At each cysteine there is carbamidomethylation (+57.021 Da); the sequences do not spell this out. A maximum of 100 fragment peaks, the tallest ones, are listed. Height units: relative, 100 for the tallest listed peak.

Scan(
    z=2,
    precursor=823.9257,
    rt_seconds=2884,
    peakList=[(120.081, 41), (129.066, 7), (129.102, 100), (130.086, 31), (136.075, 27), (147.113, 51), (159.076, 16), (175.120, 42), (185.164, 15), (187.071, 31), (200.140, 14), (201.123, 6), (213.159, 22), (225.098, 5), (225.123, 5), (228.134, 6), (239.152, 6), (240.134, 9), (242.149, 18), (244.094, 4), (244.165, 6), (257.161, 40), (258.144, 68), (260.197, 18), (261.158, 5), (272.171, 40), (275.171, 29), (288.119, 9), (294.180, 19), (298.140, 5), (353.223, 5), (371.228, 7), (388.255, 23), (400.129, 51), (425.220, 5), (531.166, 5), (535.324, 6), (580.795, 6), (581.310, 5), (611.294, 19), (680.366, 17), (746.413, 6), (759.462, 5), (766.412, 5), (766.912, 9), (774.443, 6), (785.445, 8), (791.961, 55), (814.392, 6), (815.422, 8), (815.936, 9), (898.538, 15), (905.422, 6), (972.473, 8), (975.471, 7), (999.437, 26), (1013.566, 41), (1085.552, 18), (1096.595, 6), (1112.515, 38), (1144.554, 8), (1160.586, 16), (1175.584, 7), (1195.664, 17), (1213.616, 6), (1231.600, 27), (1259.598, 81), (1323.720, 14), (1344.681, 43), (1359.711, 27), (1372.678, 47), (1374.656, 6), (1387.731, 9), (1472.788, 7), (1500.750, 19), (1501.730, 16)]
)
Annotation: y1 +K (147.113), y2 +Q (275.171), y3 +I (388.255), y4 +F (535.324), y11 (1359.711), y11++ (680.366), y13++ +AT (766.412), b2 +DA (187.071), b3 +T (288.119), b9 (999.437), b10 +L (1112.515), b11 +F (1259.598), b12 +I (1372.678), b13 +Q (1500.750), y1-H2O (129.102), y1-NH3 (130.086), y2-H2O (257.161), y2-NH3 (258.144), y3-NH3 (371.228), a2 (159.076), a11 (1231.600), a12 (1344.681), parent-NH3++ (815.422), internal PAE (298.140), immonium F (120.081), y13++ 13C (766.912)
Matches:
* DATPAEREELFIQK, 0.99
Mods: none | Calculated monoisotopic mass: 1645.8312 Da | Error: +3.5 ppm | Bonds covered: 8 of 13 | Source protein: Serine/threonine protein phosphatase 2A regulatory subunit (DPMN_096078, A0A9D4L8K3) | Neutral mass: 1645.837 Da | Residues the ladder does not order: P4-E9

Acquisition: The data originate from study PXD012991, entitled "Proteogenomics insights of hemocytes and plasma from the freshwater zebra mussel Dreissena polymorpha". Taxon: Dreissena polymorpha. The sample was digested using trypsin. Spectra were acquired on Q Exactive.